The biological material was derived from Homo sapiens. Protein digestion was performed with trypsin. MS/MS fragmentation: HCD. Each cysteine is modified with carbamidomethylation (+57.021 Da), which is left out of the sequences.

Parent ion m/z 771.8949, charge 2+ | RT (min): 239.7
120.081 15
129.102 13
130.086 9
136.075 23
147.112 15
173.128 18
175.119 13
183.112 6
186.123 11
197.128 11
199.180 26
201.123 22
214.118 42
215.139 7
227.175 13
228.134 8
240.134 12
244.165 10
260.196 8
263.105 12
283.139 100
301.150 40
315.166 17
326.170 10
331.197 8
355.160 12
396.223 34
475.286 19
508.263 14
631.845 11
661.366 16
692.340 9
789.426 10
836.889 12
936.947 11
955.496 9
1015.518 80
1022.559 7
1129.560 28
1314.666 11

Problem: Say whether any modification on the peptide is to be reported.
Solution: Modified: yes (carbamylation on the N-terminus).

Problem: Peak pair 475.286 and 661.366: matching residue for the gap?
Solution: gap=186.080; residue=tryptophan (W); residue mass=186.079

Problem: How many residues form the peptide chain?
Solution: 13 residues long.

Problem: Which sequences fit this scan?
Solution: [+43.0058]-GISLNPEQWSQLK, secure, 99%

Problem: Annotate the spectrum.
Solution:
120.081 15 ?
129.102 13 y1-18
130.086 9 y1-17
136.075 23 ?
147.112 15 y1
173.128 18 int IS-28
175.119 13 ?
183.112 6 int IS-18
186.123 11 a2
197.128 11 ?
199.180 26 ?
201.123 22 int IS
214.118 42 b2
215.139 7 ?
227.175 13 ?
228.134 8 int LN
240.134 12 ?
244.165 10 ?
260.196 8 y2
263.105 12 ?
283.139 100 b3-18
301.150 40 b3
315.166 17 int SLN
326.170 10 ?
331.197 8 ?
355.160 12 int PEQ
396.223 34 b4-18
475.286 19 y4
508.263 14 y8(2+)
631.845 11 ?
661.366 16 y5
692.340 9 ?
789.426 10 y6
836.889 12 ?
936.947 11 ?
955.496 9 ?
1015.518 80 y8
1022.559 7 ?
1129.560 28 y9
1314.666 11 ?

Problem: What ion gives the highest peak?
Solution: m/z 283.139 is due to b3-18, that is, the first 3 residues (GIS), charge 1+ after loss of water.

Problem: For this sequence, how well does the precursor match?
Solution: Referenced to the computed m/z of 771.8992, the error is -5.5 ppm.